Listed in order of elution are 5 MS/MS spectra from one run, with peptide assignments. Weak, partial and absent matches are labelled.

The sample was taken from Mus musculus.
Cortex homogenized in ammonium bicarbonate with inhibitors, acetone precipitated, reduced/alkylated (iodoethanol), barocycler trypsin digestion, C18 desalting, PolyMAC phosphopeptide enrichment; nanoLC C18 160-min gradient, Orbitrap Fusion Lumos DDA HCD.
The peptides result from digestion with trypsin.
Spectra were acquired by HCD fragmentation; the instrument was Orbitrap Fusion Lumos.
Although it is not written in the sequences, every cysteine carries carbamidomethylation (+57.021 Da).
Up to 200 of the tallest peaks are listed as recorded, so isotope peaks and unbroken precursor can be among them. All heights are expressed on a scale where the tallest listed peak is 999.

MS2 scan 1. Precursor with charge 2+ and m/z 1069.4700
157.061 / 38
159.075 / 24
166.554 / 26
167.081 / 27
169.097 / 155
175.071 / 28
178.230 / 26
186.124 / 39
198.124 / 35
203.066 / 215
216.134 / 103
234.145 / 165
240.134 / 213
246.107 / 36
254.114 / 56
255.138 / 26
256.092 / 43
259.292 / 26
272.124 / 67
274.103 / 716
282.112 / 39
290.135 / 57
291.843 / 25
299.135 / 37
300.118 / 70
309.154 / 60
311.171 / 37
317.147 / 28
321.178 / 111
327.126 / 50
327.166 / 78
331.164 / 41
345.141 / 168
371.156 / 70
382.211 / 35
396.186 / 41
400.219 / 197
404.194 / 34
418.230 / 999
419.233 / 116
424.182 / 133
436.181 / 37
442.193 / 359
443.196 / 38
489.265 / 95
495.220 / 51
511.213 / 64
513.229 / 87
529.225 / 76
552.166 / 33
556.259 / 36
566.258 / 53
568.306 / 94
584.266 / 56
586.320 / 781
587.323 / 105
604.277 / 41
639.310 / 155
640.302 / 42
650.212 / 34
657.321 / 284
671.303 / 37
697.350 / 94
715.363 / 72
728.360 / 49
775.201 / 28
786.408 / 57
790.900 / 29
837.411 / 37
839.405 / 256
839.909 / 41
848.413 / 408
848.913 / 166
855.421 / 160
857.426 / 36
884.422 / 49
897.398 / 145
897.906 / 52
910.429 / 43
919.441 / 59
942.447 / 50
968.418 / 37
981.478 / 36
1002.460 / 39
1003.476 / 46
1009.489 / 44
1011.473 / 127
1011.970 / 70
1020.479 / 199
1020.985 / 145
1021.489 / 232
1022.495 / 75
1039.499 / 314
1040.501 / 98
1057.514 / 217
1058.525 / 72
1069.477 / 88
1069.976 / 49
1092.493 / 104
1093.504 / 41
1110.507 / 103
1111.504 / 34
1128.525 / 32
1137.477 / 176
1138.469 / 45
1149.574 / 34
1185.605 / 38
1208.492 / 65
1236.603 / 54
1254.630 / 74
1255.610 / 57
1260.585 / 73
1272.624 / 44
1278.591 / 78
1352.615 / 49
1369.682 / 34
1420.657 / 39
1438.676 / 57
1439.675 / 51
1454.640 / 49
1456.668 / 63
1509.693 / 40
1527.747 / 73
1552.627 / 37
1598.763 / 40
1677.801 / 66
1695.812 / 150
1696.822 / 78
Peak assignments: y2 234.145, y3 321.178, y4 418.230, y5 489.265, y6 586.320, y7 715.363, y8 786.408, y11 1137.477, y13 1352.615, y18^2 897.398, b2 203.066, b3 274.103, b4 345.141, b5 442.193, b6 513.229, b7 584.266, b8 671.303, b16 1552.627, y2-H2O 216.134, y4-H2O 400.219, y6-H2O 568.306, y7-H2O 697.350, y9-H3PO4 855.421, y10-H3PO4 942.447, y11-H3PO4 1039.499, y13-H3PO4 1254.630, y16-H3PO4 1527.747, y17-H3PO4 1598.763, y18-H3PO4 1695.812, y18-H3PO4^2 848.413, y20-H3PO4^2 919.441, b3-H2O 256.092, b4-H2O 327.126, b5-H2O 424.182, b6-H2O 495.220, b7-H2O 566.258, b16-H3PO4 1454.640, a2 175.071, a3 246.107, a4 317.147, prec-H3PO4^2 1020.479, internal AS 159.075, internal AP 169.097, internal AAP 240.134, internal PSS-H2O 254.114, internal PSS 272.124, internal AAPA 311.171, internal PAAS 327.166, internal DSK 331.164, internal PAASDS 529.225, internal PSS[Phospho]AE 552.166, y4+i 419.233, b5+i 443.196, y6+i 587.323, y18-H3PO4^2+i 848.913, y18^2+i 897.906, prec-H3PO4^2+i 1020.985, prec-H3PO4^2+2i 1021.489, y11-H3PO4+i 1040.501, y18-H3PO4+i 1696.822
Putative peptide: SDAAPAASDSKPSS[Phospho]AEPAPSSK
Match probability: 45%
Close rivals: SDAAPAASDS[Phospho]KPSSAEPAPSSK 35%; SDAAPAASDSKPS[Phospho]SAEPAPSSK 15%
The doubt is over which residue is modified.

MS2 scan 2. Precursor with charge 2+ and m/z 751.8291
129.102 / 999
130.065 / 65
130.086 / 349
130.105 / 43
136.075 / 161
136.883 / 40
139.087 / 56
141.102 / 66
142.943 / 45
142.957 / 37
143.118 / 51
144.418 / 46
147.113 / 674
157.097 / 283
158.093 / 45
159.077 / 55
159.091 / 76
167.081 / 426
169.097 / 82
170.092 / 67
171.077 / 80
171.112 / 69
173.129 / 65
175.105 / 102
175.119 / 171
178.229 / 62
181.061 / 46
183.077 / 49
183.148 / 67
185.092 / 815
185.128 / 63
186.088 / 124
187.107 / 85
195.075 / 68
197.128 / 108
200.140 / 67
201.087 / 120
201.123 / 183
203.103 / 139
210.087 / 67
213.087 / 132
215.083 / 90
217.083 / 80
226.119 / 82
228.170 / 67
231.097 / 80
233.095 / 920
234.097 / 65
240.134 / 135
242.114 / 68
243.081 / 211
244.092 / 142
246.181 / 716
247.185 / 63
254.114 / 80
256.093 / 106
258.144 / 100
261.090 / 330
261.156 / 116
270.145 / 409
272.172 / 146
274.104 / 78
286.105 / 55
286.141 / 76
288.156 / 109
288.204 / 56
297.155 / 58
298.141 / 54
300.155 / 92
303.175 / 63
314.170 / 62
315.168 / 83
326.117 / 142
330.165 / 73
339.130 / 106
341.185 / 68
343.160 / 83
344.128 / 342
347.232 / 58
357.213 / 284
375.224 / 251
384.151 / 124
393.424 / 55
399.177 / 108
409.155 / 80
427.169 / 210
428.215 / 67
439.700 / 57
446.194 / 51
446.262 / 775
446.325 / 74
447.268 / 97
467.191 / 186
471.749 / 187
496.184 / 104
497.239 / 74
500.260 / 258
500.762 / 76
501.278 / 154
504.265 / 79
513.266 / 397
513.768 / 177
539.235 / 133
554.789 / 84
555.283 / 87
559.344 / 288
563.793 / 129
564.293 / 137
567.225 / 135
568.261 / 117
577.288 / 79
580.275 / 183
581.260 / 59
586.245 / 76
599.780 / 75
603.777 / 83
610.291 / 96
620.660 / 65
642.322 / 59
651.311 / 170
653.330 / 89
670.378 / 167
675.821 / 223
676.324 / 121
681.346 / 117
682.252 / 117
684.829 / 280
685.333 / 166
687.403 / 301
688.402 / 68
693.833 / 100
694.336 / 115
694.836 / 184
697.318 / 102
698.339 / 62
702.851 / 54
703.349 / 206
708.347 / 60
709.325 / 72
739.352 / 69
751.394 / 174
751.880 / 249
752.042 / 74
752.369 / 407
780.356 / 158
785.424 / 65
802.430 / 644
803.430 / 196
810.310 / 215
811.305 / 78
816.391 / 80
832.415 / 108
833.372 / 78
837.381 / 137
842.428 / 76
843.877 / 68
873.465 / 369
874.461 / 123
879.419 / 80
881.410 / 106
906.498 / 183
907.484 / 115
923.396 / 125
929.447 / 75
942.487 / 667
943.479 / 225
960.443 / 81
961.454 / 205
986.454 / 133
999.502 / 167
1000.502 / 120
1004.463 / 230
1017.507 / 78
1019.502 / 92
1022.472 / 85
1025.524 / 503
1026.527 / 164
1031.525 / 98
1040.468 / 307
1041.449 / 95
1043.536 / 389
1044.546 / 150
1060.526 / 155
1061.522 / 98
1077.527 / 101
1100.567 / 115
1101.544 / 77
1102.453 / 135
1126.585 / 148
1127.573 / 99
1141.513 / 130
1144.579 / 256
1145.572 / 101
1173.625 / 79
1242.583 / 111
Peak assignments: y1 147.113, y2 246.181, y3 375.224, y4 446.262, y5 559.344, y6 687.403, y7 802.430, y8 873.465, y9 1040.468, y10 1141.513, b2 261.090, y1-H2O 129.102, y1-NH3 130.086, y2-H2O 228.170, y3-H2O 357.213, y6-NH3 670.378, y9-H3PO4 942.487, y9-H3PO4^2 471.749, y10-H3PO4 1043.536, y11-H3PO4 1144.579, b2-H2O 243.081, b3-H2O 344.128, a2 233.095, internal AEV 300.155, internal IAE 314.170, internal ADQI 428.215, y1-H2O+i 130.105, a2+i 234.097, y2+i 247.185, y4+i 447.268, y6+i 688.402, y7+i 803.430, y10-H3PO4+i 1044.546, y11-H3PO4+i 1145.572
Putative peptide: EMTTS[Phospho]ADQIAEVK
Match probability: 99%

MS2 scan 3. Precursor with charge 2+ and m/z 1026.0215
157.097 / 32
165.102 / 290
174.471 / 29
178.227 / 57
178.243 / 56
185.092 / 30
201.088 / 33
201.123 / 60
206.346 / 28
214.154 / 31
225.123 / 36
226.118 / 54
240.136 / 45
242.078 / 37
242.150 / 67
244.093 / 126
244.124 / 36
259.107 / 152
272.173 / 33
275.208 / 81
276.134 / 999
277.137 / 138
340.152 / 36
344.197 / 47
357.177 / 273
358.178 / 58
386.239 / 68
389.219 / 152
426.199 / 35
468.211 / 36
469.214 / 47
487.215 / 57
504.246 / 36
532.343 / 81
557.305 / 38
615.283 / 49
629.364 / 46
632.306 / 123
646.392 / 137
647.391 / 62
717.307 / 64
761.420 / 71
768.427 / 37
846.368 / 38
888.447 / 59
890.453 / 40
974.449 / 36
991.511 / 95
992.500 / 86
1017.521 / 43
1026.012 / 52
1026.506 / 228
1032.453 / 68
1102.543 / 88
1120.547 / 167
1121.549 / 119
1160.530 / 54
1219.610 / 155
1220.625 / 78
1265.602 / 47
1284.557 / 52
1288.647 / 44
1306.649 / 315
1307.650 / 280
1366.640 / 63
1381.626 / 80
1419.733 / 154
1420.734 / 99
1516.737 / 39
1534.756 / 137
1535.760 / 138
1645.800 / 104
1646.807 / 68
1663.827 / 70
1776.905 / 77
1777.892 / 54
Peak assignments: y2 275.208, y4 532.343, y5 646.392, y6 761.420, y7 890.453, y8 991.511, y9 1120.547, y10 1219.610, y11 1306.649, y12 1419.733, y13 1534.756, y15^2 888.447, b2 276.134, b3 389.219, b5 632.306, y3-H2O 386.239, y5-NH3 629.364, y9-H2O 1102.543, y11-H2O 1288.647, y13-H2O 1516.737, y14-NH3 1645.800, b2-NH3 259.107, b5-NH3 615.283, prec-NH3^2 1017.521, prec^2 1026.012, internal IS 201.123, internal QI-CO 214.154, internal QI 242.150, internal QD 244.093, internal IQD 357.177, internal EDNK 487.215, b2+i 277.137, internal IQD+i 358.178, y5+i 647.391, y9+i 1121.549, y11+i 1307.650, y12+i 1420.734, y13+i 1535.760, y14-NH3+i 1646.807
Putative peptide: FQIQDISVETEDNKEKK
Match probability: 99%

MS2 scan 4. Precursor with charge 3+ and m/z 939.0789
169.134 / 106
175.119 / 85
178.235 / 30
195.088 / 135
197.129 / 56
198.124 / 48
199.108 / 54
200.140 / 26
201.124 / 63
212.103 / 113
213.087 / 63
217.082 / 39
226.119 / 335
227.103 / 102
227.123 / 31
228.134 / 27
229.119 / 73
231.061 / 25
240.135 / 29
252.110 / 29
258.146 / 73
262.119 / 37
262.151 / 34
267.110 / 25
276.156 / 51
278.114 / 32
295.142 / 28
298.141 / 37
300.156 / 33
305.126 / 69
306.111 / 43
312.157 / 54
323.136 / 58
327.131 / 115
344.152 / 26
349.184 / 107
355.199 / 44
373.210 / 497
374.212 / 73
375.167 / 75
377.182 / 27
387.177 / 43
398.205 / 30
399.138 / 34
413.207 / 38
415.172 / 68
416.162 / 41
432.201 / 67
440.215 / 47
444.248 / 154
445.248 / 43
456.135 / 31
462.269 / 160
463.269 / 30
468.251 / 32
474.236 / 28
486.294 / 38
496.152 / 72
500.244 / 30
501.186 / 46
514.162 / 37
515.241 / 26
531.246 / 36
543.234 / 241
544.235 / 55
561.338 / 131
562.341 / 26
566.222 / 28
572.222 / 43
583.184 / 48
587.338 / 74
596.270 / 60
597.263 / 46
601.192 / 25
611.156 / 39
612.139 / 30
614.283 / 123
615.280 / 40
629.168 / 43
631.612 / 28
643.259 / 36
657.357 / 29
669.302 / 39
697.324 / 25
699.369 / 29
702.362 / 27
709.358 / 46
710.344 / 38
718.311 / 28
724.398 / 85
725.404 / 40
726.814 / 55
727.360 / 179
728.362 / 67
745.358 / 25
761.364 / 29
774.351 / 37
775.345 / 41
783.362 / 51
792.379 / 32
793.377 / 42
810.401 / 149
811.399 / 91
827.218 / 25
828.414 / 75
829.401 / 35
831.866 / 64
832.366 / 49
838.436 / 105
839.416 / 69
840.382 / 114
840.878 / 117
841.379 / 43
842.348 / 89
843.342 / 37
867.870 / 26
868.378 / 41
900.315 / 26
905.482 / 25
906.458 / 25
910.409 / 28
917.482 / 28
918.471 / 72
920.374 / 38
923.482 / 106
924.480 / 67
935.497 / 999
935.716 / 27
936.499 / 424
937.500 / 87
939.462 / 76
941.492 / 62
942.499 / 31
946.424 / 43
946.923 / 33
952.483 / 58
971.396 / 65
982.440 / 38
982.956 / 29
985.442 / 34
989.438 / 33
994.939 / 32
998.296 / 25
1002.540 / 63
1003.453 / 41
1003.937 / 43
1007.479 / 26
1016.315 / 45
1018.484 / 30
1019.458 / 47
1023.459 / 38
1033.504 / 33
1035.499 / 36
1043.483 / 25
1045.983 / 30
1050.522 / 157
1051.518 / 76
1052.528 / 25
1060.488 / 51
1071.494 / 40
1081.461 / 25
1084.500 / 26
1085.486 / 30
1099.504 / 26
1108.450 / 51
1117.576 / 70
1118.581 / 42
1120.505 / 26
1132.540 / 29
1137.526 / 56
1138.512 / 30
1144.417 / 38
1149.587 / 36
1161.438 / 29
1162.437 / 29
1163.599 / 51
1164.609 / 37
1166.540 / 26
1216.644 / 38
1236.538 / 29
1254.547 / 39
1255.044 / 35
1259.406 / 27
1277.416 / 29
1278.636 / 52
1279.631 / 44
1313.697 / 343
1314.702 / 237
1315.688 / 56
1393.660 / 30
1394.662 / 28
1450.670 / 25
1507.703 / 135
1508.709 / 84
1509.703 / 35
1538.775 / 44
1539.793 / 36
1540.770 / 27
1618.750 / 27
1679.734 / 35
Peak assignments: y2 276.156, y3 373.210, y4 486.294, y5 587.338, y9 1002.540, y10 1117.576, y11 1216.644, y12 1313.697, y12^2 657.357, y19^2 1050.522, b5 629.168, b9 1016.315, b11 1277.416, y2-H2O 258.146, y3-H2O 355.199, b4-H3PO4 416.162, b5-H2O 611.156, b5-NH3 612.139, b9-H2O 998.296, b11-H2O 1259.406, y3+i 374.212, y10+i 1118.581, y12+i 1314.702
Putative peptide: QS[Phospho]SMDSEGNFNPQPVDTSNITIPEK
Match probability: 55%
Close rivals: QSS[Phospho]MDSEGNFNPQPVDTSNITIPEK 40%
The doubt is over which residue is modified.
Another precursor seems to contribute: HGGYQPSDEHKTDLNPDNLQGGDDLDPNYVLSSR (4+), giving y1 175.119, b2 195.088, b3 252.110, y2 262.151, y3 349.184, b4 415.172, y4 462.269, b5 543.234, y5 561.338, y6 724.398, b8 842.348, y8 935.497, b10 1108.450, b11 1236.538, y11 1278.636, y12 1393.660, y14 1507.703, b15 1679.734

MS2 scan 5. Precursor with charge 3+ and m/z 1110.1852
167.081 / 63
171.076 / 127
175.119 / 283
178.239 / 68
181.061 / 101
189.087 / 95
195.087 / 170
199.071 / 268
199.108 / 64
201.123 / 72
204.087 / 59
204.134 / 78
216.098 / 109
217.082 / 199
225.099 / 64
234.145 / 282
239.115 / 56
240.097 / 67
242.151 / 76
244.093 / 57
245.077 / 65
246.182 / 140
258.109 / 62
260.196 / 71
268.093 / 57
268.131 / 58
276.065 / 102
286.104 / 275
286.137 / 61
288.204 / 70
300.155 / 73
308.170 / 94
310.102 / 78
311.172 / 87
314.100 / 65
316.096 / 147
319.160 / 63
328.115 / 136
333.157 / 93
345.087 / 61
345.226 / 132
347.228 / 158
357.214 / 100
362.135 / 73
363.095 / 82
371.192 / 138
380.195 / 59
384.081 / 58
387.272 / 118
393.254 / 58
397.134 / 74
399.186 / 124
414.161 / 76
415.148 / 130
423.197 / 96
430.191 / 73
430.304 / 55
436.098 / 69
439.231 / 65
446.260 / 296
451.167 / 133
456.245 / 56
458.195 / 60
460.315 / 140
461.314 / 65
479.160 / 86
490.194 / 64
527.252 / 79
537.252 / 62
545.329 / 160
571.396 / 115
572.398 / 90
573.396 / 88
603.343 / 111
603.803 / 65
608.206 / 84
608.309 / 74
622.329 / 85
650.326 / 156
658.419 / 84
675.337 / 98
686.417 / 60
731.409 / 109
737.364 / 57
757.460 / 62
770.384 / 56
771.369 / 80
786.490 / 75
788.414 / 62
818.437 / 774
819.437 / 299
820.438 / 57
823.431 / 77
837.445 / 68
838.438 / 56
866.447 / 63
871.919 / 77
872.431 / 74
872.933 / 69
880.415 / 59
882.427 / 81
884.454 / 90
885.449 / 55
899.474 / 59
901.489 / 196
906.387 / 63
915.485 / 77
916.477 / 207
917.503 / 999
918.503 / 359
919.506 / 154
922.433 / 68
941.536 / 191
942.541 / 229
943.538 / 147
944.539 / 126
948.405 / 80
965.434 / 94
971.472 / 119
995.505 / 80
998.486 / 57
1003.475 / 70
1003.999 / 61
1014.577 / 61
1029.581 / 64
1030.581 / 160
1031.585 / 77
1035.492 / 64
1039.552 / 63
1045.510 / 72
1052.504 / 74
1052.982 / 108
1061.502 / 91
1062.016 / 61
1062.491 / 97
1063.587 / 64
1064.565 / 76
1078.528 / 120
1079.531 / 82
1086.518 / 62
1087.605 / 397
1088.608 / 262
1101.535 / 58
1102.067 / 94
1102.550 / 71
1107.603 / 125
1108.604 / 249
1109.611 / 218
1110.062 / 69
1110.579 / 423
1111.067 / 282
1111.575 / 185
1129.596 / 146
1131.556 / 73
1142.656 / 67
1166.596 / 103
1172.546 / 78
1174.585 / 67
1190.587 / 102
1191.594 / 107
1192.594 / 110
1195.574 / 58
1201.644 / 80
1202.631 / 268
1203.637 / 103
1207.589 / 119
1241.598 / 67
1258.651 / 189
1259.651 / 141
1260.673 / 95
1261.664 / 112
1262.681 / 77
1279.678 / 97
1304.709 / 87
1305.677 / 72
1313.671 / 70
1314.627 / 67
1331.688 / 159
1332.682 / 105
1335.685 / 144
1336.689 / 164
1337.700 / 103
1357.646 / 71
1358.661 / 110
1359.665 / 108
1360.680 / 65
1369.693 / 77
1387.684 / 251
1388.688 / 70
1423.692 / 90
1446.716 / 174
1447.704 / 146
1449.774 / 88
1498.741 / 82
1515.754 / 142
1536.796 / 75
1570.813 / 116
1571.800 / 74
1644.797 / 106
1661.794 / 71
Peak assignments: y1 175.119, y2 288.204, y3 387.272, y5 603.343, y6 731.409, y7 818.437, y8 917.503, y9 1030.581, y10 1087.605, y11 1201.644, b2 217.082, b3 384.081, y12-NH3 1313.671, b2-H2O 199.071, b3-H3PO4 286.104, b4-H3PO4 399.186, b4-H2O 479.160, b5-H3PO4 527.252, b5-NH3 608.206, b8-H3PO4 882.427, b9-H3PO4 995.505, b13-H3PO4 1423.692, b24-H3PO4^2 1314.627, a2 189.087, internal LHG 308.170, internal GIVS 357.214, y7+i 819.437, y7+2i 820.438, y8+i 918.503, y8+2i 919.506, y9+i 1031.585, y10+i 1088.608
Putative peptide: SES[Phospho]LQQNLLHGYAFSQDENGIVSQSEVIR
Match probability: 75%
Close rivals: S[Phospho]ESLQQNLLHGYAFSQDENGIVSQSEVIR 15%; SESLQQNLLHGYAFS[Phospho]QDENGIVSQSEVIR 10%
The doubt is over which residue is modified.
Another precursor seems to contribute: ESESCDCLQGFQLTHSLGGGTGSGMGTLLISK (3+), giving y2 234.145, y3 347.228, y4 460.315, y5 573.396, y11 1063.587, y15 1335.685